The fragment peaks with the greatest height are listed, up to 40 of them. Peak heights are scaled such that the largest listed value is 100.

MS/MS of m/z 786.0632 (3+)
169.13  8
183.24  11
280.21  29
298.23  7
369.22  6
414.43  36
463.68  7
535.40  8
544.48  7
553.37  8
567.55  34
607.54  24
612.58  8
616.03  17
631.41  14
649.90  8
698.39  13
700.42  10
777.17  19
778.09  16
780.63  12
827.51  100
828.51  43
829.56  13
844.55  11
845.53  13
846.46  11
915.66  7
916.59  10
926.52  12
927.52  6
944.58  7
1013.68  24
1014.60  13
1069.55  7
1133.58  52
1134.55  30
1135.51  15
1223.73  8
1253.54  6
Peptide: no confident match

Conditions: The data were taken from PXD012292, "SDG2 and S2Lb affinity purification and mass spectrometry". Taxon: Arabidopsis thaliana. Affinity purification-mass spectrometry was used to identify proteins interacting with the Arabidopsis histone H3K4 methyltransferase SDG2 and the COMPASS-like subunit S2Lb. Immunoprecipitates from myc-SDG2 and S2Lb-GFP expressing seedlings were compared with wild-type seedling controls across biological replicates. Sample details: material: seedlings; time: 10 days old. Proteolytic enzyme: trypsin. Acquisition was done on Orbitrap Fusion. Fragment tolerance: 0.5 m/z.